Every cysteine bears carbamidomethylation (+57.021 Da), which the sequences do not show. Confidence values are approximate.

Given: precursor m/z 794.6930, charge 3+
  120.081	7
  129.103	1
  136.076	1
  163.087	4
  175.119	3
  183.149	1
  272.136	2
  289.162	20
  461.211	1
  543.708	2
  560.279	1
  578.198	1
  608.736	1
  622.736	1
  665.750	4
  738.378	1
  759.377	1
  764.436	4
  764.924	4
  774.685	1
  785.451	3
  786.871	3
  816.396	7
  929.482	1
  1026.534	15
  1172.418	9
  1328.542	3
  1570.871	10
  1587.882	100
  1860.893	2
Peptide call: FDT[+79.9663]DN[+0.9840]QEIQALPLGAQVGDNR [0.55]; else FDT[+79.9663]DNQEIQ[+0.9840]ALPLGAQVGDNR [0.20]; else FDT[+79.9663]DNQ[+0.9840]EIQALPLGAQVGDNR [0.15]
Protein: Dystroglycan 1 (A0A913WY11)
Position in protein: 1049-1069
Interpreted peaks, assuming the first: y2 (289.162), y10 (1026.534), b9 (1172.418), y8 (816.396), immonium F (120.081), y1 (175.119), y2-NH3 (272.136), y4 (461.211), y9 (929.482), y7 (759.377), y5 (560.279)

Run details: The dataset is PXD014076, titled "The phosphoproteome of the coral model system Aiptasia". This one is from Exaiptasia diaphana. Experimental condition: material: whole anemones; extract: TiO2 phosphopeptide enrichment after high pH fractionation. The sample was digested using trypsin. Fragments with a clear isotope pattern were recalculated as singly charged ions.